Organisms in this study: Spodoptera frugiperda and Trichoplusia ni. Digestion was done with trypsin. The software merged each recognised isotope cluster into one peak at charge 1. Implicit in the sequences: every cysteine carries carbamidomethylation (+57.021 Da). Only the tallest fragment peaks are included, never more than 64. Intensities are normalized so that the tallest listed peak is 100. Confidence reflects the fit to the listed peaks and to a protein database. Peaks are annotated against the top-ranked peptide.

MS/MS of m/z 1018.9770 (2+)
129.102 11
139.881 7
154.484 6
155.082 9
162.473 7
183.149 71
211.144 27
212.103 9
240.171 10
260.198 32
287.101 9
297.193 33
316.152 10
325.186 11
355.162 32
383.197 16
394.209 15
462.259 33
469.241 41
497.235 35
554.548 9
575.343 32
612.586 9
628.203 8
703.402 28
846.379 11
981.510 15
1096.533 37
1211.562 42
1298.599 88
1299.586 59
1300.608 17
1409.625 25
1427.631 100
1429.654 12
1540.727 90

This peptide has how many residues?
A total of 19 residues.

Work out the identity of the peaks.
ion	m/z
y2 +IK	260.198
y4 +SD	462.259
y5 +L	575.343
y6 +Q	703.402
y8 +MF	981.510
y9 +D	1096.533
y10 +N[Deamidated]	1211.562
y11 +S	1298.599
y12 +E	1427.631
y13 +L	1540.727
b4	287.101
b6 +PI	497.235
y1-H2O	129.102
y12-H2O	1409.625
a6	469.241
internal GP	155.082
internal PI-CO	183.149
internal PI	211.144
internal GGP	212.103
internal LSD	316.152
internal GGPI	325.186

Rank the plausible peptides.
GDGGPILESN[Deamidated]DMFQLSDIK
Certainty: secure, 99%
Could also be: nothing close